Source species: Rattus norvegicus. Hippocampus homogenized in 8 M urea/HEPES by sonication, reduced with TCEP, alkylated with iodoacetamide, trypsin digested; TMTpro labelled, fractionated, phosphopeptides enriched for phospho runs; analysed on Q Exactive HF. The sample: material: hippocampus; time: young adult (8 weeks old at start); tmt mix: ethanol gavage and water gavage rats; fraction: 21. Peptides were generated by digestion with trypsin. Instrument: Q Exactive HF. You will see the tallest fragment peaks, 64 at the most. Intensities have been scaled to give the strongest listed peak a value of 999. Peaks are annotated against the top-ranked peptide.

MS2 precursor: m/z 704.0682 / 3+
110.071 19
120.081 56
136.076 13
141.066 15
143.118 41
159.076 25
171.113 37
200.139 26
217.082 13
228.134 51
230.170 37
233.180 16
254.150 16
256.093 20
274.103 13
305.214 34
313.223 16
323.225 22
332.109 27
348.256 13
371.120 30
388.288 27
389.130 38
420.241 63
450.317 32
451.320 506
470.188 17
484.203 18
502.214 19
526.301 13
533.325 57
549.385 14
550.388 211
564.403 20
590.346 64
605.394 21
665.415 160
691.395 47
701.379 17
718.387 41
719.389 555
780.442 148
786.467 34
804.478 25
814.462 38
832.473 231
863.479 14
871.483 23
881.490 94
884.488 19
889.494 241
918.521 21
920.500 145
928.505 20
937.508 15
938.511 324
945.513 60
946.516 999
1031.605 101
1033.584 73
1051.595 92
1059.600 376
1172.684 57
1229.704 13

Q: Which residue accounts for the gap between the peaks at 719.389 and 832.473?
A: Observed 113.084, residue mass 113.084, matched to leucine or isoleucine (L/I).

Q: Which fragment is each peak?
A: 946.516 [b7], 719.389 [b4], 451.320 [y1], 1059.600 [b8], 938.511 [y6], 889.494 [b6], 832.473 [b5], 550.388 [y2], 665.415 [y3], 780.442 [y4], 920.500 [y6-H2O], 1031.605 [a8], 881.490 [y5], 1051.595 [y7], 1033.584 [y7-H2O], 590.346 [b3], 420.241 [b1], 533.325 [b2], 1172.684 [b9], 228.134 [internal IGG], 691.395 [a4], 143.118 [internal LG-CO], 389.130 [internal GTN[Deamidated]D], 814.462 [b5-H2O], 171.113 [internal LG], 305.214 [cleaved tag], 332.109 [internal TN[Deamidated]D], 159.076 [internal GT], 804.478 [a5], 871.483 [b6-H2O], 918.521 [a7], 928.505 [b7-H2O], 256.093 [internal GTN[Deamidated]-H2O], 701.379 [b4-H2O], 141.066 [internal GT-H2O], 863.479 [y5-H2O], 217.082 [internal TN[Deamidated]], 274.103 [internal GTN[Deamidated]], 526.301 [y7++], 1229.704 [b10]

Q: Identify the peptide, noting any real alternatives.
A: [TMTpro]-DLGEIGGIIGTN[Deamidated]DVK[TMTpro] [99%]

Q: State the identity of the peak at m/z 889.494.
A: It is b6 at m/z 889.494: the first 6 residues (DLGEIG), charge 1+.

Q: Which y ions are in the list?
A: y1, y2, y3, y4, y5, y6 and y7.